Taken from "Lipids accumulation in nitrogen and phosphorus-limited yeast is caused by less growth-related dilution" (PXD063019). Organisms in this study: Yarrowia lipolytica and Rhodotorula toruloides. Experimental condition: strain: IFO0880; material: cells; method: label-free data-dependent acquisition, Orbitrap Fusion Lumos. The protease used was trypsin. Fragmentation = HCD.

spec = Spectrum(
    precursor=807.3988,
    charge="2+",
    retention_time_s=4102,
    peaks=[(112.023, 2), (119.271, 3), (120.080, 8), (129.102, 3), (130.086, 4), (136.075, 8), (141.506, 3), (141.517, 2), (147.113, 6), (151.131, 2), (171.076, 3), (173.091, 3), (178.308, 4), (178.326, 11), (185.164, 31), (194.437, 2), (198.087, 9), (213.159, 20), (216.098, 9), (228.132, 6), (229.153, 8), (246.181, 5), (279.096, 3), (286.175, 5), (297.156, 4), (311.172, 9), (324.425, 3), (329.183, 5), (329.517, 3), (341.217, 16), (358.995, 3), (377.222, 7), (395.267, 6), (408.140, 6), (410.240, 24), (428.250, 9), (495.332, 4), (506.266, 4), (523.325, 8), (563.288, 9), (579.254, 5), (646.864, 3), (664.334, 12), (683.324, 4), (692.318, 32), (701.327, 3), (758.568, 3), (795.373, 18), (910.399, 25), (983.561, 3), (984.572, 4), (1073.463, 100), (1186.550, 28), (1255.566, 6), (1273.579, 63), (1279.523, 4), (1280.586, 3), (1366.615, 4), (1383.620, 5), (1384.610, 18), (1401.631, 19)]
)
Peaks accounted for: y1-H2O+ 129.102, y1-NH3+ 130.086, imm(Y) 136.075, y1+ 147.113, a2+ 185.164, internal QS-H2O 198.087, b2+ 213.159, internal QS 216.098, internal VQ 228.132, y2-NH3+ 229.153, y2+ 246.181, internal YD 279.096, internal QSI-H2O 311.172, internal QSI 329.183, b3+ 341.217, y3+ 377.222, b4-H2O+ 410.240, b4+ 428.250, y4+ 506.266, b5-H2O+ 523.325, y5+ 563.288, y6+ 664.334, y12-H2O++ 692.318, y12++ 701.327, y7+ 795.373, y8+ 910.399, y9+ 1073.463, y10+ 1186.550, y11-H2O+ 1255.566, y11+ 1273.579, y12-H2O+ 1383.620, y12-NH3+ 1384.610, y12+ 1401.631
Suggested sequence: IVQSIYDMTGEMVK
ID confidence: very high
Modifications: none
Elemental formula: C70H116N16O23S2
Precursor error: -0.6 ppm
Matched intensity: 83%
Cleavages seen: 12 of 13
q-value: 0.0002
Precursor neutral mass: 1612.783 Da